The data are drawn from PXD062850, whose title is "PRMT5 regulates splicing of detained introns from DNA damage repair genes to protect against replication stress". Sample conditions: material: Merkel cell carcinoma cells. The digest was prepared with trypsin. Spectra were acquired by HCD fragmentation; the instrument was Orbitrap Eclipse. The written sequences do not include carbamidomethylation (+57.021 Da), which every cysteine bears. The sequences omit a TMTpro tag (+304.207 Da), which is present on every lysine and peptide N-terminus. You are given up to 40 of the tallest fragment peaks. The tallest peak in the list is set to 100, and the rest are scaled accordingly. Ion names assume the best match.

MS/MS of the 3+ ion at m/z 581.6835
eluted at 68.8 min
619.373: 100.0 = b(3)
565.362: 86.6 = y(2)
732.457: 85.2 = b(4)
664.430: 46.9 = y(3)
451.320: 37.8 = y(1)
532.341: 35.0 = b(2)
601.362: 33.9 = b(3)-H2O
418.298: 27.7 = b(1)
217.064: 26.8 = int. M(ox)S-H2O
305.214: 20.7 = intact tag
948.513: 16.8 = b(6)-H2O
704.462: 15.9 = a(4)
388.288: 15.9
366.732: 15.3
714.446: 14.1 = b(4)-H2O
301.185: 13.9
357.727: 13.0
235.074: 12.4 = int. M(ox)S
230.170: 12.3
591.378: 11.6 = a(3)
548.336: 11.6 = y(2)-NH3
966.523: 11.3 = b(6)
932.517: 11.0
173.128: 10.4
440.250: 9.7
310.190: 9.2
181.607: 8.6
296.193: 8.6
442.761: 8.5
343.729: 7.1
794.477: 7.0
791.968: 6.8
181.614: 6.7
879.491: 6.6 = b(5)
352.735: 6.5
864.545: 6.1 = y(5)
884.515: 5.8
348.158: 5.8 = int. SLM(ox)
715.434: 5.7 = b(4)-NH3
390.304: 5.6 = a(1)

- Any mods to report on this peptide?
  Yes, the peptide bears oxidation on M5.

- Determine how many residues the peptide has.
  Peptide length = 10 residues.

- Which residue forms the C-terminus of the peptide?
  K, that is, lysine.

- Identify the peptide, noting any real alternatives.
  - LNSLM(ox)SLVNK - high

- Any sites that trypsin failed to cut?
  No missed cleavages.

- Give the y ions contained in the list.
  y1, y2, y3 and y5.

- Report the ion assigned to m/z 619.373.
  You are looking at b(3) at m/z 619.373, which corresponds to the first 3 residues (LNS), charge 1+.

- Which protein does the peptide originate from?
  26S proteasome non-ATPase regulatory subunit 12 (PSMD12, O00232), residues 432 to 441.